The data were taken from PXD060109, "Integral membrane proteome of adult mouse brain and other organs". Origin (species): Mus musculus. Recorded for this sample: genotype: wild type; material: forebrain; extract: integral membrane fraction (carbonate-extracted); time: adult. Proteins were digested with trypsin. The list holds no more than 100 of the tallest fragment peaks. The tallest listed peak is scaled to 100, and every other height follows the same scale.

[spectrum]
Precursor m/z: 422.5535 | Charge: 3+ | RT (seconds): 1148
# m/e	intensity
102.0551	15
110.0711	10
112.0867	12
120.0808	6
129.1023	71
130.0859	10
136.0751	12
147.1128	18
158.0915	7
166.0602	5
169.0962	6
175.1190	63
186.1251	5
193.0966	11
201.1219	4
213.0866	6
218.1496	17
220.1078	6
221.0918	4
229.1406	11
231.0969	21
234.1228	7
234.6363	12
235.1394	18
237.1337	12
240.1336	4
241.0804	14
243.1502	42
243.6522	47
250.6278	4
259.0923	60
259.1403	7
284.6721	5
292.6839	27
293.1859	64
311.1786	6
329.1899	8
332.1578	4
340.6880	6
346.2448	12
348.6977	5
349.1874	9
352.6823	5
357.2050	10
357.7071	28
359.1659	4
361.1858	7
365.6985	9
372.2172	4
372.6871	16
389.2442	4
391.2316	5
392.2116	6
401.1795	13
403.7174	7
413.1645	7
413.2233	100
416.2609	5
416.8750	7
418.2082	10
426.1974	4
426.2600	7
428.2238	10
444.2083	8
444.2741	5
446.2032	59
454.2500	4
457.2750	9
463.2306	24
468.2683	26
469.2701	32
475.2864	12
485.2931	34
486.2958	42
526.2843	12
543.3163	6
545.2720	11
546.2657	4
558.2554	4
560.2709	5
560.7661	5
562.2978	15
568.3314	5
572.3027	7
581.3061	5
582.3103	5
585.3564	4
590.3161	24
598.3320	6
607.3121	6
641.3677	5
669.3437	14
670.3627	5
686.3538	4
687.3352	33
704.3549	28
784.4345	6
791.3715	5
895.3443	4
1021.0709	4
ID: KGYNVNDEKAK
Chance of being right: 99%
Elemental formula: C54H88N16O19
Monoisotopic mass: 1264.6412 Da
Bond coverage: 9 of 10
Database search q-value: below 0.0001
From protein: Brain acid soluble protein 1 (Basp1, Q91XV3)
Protein's organism: Mus musculus
Assignments: 102.06 [E immonium], 129.10 [y(1)-H2O], 130.09 [y(1)-NH3], 136.08 [Y immonium], 147.11 [y(1)], 169.10 [b(2)-NH3], 186.13 [b(2)], 201.12 [y(2)-NH3], 218.15 [y(2)], 229.14 [y(4)-H2O²⁺], 332.16 [b(3)-NH3], 346.24 [y(3)], 349.19 [b(3)], 352.68 [y(6)²⁺], 416.88 [parent-NH3³⁺], 444.21 [internal DEKA], 446.20 [b(4)-NH3], 457.28 [y(4)-H2O], 463.23 [b(4)], 475.29 [y(4)], 545.27 [b(5)-NH3], 560.27 [b(10)²⁺], 560.77 [y(10)-NH3²⁺], 562.30 [b(5)], 572.30 [y(5)-H2O], 590.32 [y(5)], 686.35 [y(6)-H2O], 687.34 [y(6)-NH3], 704.35 [y(6)], 791.37 [b(7)]